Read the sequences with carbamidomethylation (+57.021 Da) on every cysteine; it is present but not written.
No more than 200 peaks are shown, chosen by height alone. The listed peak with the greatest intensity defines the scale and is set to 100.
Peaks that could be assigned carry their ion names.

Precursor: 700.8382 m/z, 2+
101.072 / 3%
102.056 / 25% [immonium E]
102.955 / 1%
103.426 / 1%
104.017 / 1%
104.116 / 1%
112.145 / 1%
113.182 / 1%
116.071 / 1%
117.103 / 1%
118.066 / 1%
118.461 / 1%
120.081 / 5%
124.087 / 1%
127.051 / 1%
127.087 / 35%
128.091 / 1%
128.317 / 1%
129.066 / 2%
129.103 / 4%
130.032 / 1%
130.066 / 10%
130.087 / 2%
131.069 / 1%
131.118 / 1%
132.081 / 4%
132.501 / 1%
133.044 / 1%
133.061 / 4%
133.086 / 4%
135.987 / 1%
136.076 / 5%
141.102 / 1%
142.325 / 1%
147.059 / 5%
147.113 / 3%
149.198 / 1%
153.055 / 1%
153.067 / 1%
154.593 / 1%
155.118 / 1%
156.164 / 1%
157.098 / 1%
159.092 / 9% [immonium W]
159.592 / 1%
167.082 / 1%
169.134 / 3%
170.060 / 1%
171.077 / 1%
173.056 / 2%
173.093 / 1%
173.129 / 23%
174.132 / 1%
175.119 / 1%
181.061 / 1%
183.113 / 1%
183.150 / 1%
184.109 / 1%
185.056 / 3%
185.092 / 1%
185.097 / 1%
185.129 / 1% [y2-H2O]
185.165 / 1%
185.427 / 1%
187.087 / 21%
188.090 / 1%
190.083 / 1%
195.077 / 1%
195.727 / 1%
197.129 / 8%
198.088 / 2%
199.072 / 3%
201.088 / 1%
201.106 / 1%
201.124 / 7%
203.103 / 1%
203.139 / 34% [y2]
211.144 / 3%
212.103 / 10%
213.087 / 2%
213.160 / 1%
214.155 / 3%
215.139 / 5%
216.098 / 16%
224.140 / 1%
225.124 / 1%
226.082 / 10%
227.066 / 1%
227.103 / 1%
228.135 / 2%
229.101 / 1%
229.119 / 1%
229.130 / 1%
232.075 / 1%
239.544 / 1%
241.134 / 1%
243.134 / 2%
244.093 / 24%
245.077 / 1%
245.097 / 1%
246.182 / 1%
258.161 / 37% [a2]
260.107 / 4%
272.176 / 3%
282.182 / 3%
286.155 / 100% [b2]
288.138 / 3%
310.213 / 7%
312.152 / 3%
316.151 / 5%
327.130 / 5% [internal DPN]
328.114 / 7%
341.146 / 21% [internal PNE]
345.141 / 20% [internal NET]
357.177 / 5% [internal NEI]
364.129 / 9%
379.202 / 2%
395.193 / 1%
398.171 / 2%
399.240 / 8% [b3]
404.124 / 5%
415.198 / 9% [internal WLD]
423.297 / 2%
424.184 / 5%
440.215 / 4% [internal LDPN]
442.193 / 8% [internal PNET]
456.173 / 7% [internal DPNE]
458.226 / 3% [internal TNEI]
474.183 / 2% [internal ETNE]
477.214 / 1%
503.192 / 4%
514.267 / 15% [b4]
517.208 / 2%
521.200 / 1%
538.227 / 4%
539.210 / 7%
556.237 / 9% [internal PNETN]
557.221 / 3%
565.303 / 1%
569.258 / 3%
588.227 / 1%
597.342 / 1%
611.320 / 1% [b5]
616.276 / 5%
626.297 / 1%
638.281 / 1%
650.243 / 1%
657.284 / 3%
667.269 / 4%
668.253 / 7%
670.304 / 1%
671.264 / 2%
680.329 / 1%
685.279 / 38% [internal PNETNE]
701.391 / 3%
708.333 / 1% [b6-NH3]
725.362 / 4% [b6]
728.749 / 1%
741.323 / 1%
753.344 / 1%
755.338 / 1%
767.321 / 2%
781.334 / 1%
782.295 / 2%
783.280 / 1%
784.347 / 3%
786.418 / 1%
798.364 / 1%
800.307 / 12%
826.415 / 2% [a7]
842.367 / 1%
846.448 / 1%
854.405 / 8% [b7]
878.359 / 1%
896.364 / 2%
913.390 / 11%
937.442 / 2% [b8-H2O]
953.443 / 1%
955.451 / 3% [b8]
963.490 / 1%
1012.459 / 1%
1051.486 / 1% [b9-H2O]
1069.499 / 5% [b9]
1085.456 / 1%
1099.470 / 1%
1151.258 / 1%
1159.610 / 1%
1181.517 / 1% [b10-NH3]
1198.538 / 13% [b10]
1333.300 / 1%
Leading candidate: VWLDPNETNEIA (confidence 99%)
Modifications: none; Elemental formula: C62H93N15O22; Theoretical neutral mass: 1399.6620 Da; Error: -0.1 ppm; Cleavages seen: 9 of 11; Protein match: Large ribosomal subunit protein eL19 (Rpl19, P84099); Taxon: Mus musculus; Residues whose order the peaks leave open: V1-W2, I11-A12

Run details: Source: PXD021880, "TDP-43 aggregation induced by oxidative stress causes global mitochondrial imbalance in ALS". Sample source (organism): Mus musculus. The digest was prepared with trypsin. Spectra from Q Exactive HF. The software merged each recognised isotope cluster into one peak at charge 1.